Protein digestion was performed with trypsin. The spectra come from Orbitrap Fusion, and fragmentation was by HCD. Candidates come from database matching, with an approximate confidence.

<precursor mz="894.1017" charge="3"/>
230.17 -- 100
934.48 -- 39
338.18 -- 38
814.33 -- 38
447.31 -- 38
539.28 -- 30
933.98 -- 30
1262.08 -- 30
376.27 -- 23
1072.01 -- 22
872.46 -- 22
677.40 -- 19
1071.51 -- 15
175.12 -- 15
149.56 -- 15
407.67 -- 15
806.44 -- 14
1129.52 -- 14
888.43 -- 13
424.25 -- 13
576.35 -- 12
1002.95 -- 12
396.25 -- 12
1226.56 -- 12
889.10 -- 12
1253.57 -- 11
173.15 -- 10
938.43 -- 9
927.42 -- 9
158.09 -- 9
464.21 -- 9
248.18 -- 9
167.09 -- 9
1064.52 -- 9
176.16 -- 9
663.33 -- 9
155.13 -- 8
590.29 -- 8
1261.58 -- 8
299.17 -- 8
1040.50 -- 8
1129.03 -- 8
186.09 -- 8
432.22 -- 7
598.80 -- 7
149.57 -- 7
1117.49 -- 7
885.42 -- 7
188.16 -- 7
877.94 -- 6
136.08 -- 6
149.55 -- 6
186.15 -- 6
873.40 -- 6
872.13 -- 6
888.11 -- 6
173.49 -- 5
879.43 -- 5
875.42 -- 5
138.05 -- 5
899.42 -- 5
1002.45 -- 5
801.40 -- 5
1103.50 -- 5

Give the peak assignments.
376.27  y1
447.31  y2
576.35  y3
677.40  y4
806.44  y5
1064.52  y7
933.98  y13++
1071.51  y15++
1129.03  y16++
424.25  b1
539.28  b2
814.33  b4
407.67  b4++
927.42  b5
464.21  b5++
1040.50  b6
598.80  b7++
663.33  b8++
873.40  b11++
1002.45  b13++
1117.49  b15++
590.29  b7-NH3++
396.25  a1
899.42  a5
888.43  prec-NH3+++
136.08  imm(Y)
230.17  tag ion
934.48  y13++ iso1
1072.01  y15++ iso1
1129.52  y16++ iso1

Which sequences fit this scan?
(tmt)-H(cam)DC(cam)DLLREQYEEETEAK(tmt)
Est. probability: 0.90

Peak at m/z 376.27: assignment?
m/z 376.27 = y1; the last residue (K), charge 1+.

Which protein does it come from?
Myosin-7 (MYH7, P79293), residues 1338 to 1354 (not unique: other genes encoding it, 22).

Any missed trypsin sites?
The chain stayed uncut after R7, which makes 1.